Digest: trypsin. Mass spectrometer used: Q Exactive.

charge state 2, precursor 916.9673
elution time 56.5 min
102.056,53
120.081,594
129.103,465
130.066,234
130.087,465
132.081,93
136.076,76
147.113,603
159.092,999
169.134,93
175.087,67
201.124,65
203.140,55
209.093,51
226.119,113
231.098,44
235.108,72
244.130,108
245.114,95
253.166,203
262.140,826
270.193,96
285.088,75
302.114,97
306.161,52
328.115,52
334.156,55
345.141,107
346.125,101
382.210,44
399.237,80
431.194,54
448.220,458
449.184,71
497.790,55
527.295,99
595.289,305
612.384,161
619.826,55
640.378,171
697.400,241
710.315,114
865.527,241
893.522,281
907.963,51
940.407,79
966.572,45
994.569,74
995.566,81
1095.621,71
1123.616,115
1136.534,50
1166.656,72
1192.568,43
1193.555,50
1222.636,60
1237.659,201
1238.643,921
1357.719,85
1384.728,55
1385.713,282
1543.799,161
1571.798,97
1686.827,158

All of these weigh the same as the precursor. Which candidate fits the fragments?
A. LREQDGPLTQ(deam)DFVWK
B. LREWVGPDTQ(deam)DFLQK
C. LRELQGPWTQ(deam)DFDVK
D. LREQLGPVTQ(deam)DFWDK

D, i.e. LREQLGPVTQ(deam)DFWDK.

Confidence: very strong
Peak identities: 147.113 is y1+, 262.140 is y2+, 448.220 is y3+, 595.289 is y4+, 710.315 is y5+, 940.407 is y7+, 1136.534 is y9+, 1193.555 is y10+, 270.193 is b2+, 399.237 is b3+, 527.295 is b4+, 640.378 is b5+, 697.400 is b6+, 893.522 is b8+, 994.569 is b9+, 497.790 is b9++, 1123.616 is b10+, 1238.643 is b11+, 619.826 is b11++, 1385.713 is b12+, 1571.798 is b13+, 1686.827 is b14+, 129.103 is y1-H2O+, 130.087 is y1-NH3+, 244.130 is y2-H2O+, 245.114 is y2-NH3+, 431.194 is y3-NH3+, 253.166 is b2-NH3+, 382.210 is b3-NH3+, 612.384 is a5+, 865.527 is a8+, 966.572 is a9+, 1095.621 is a10+, 1357.719 is a12+, 1543.799 is a13+, 907.963 is parent-H2O++, 201.124 is VT internal, 231.098 is TQ(deam) internal, 302.114 is WD internal, 306.161 is FW-CO internal, 328.115 is TQ(deam)D-H2O internal, 334.156 is FW internal, 346.125 is TQ(deam)D internal, 449.184 is DFW internal, 102.056 is imm. E, 120.081 is imm. F, 159.092 is imm. W, 995.566 is b9+ iso1